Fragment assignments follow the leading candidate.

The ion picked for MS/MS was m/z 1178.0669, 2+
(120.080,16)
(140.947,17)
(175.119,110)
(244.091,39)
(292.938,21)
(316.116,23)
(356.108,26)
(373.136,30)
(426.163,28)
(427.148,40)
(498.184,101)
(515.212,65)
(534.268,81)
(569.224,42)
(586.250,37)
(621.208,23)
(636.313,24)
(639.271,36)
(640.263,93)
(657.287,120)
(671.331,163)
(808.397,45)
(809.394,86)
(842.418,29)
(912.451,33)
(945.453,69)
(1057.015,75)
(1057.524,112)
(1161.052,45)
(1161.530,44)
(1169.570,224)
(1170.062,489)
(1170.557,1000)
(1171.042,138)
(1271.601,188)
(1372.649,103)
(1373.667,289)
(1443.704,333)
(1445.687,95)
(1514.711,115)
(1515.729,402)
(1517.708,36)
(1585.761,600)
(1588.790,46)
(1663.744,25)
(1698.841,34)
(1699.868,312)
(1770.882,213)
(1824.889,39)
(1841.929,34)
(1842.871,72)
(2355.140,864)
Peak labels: y1 +R = 175.119 | y4 +VME = 534.268 | y5 +H = 671.331 | y6 +H = 808.397 | y7 +H = 945.453 | y9 +PQ = 1170.557 | y10 +T = 1271.601 | y11 +T = 1372.649 | y12 +A = 1443.704 | y13 +A = 1514.711 | y14 +A = 1585.761 | y15 +L = 1698.841 | b2 +QD = 244.091 | b3 +E = 373.136 | b5 +AA = 515.212 | b6 +A = 586.250 | b7 +A = 657.287 | b10 +LAA = 912.451 | b3-17 = 356.108 | b4-18 = 426.163 | b4-17 = 427.148 | b5-17 = 498.184 | b6-17 = 569.224 | b7-18 = 639.271 | b7-17 = 640.263 | precursor-17^2 = 1169.570 | precursor = 2355.140 | DEA internal = 316.116 | precursor-17^2 isotope = 1170.062
Peptide: QDEAAAALAAATTPQHHHVMER
Confidence in the match: 0.99
Modified residues: none; Elemental formula: C98H155N33O33S; Theoretical neutral mass: 2354.1186 Da; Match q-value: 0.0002; From protein: Moesin/ezrin/radixin homolog 1 (LOC113501302, A0A7E5WBV4); Residues: 467-488; Organism: Trichoplusia ni; Neutral mass: 2354.119 Da

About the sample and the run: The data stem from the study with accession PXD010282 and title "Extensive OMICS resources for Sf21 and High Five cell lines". Species listed for the study: Spodoptera frugiperda and Trichoplusia ni. Experimental condition: strain: High Five; material: cells; extract: tryptic peptides, high pH reversed-phase prefractionated; method: MaxQuant Andromeda peak list, HCD FTMS. The enzyme used for digestion was trypsin. These are deconvoluted peaks, so an ion of higher charge, the precursor included, can appear at its 1+ m/z.